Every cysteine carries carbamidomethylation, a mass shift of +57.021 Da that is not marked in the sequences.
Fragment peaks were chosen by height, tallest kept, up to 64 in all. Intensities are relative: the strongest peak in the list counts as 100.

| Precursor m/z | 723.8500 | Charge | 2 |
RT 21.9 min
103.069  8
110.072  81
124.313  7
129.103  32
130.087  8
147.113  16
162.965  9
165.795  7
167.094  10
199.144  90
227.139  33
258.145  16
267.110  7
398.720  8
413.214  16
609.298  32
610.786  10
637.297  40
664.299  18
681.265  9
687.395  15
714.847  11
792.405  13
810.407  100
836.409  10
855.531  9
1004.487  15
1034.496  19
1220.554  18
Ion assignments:
147.113	y1 +K
413.214	y3 +HE
810.407	y7
1004.487	y9 +GH
1220.554	y11 +SE
610.786	y11++
227.139	b2 +[Delta:H(2)C(2)]-SL
637.297	b6
1034.496	b10
129.103	y1-H2O
130.087	y1-NH3
258.145	y2-H2O
792.405	y7-H2O
199.144	a2
609.298	a6
714.847	prec-H2O++
267.110	int HE
110.072	imm(H)
Candidates, best first:
1. [Delta:H(2)C(2)]-SLSEGHPTAQHEK (confidence 0.40)
Precursor neutral mass: 1445.685 Da

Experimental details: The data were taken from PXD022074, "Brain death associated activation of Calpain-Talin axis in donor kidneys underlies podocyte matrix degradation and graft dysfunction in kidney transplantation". The analysed material came from Homo sapiens. Recorded for this sample: run type: fraction series; material: kidney cortex biopsy, pooled; fraction: gel slice 11. Peptides were produced with trypsin as the protease. Instrument = Q Exactive HF.